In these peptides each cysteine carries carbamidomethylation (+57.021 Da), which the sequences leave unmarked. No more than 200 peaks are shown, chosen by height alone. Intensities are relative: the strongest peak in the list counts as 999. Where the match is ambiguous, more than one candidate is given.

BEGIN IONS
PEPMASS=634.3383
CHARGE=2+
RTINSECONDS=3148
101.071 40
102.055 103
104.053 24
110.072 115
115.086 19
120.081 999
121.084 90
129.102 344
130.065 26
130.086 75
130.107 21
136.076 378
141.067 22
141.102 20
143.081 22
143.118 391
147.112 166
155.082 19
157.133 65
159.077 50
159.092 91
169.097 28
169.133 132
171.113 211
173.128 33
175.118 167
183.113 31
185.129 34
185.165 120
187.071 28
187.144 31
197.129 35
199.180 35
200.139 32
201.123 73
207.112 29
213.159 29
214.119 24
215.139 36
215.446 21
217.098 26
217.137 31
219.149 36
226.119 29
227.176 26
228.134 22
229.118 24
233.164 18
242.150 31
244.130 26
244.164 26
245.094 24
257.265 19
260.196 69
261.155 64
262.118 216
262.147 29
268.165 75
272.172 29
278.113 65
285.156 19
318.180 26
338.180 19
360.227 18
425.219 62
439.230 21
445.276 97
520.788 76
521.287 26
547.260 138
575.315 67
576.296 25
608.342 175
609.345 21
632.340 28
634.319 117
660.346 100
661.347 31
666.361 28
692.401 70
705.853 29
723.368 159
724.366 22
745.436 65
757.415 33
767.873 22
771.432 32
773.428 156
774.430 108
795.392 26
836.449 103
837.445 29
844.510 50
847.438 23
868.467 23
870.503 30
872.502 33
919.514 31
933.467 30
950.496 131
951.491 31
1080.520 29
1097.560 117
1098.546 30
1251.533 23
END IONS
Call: AVFNLDYGQLK
ID confidence: 99%
PTMs: none; Formula: C59H90N14O17; Mass error: +1.0 ppm; Intensity explained: 54%; Backbone bonds with an ion: 8 of 10; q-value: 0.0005; Neutral mass: 1266.662 Da
Fragment matches: 147.11 = y_1, 260.20 = y_2, 445.28 = y_4, 608.34 = y_5, 723.37 = y_6, 836.45 = y_7, 950.50 = y_8, 1097.56 = y_9, 171.11 = b_2, 318.18 = b_3, 129.10 = y_1-H2O, 130.09 = y_1-NH3, 933.47 = y_8-NH3, 143.12 = a_2, 200.14 = NL-CO internal, 201.12 = LD-CO internal, 228.13 = NL internal, 229.12 = LD internal, 242.15 = QL internal, 262.12 = FN internal, 101.07 = Q immonium, 120.08 = F immonium, 136.08 = Y immonium, 121.08 = F immonium 13C, 130.11 = y_1-H2O 13C, 609.35 = y_5 13C, 724.37 = y_6 13C, 837.45 = y_7 13C, 951.49 = y_8 13C

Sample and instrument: The digest was prepared with trypsin. For these measurements the instrument was Q Exactive HF.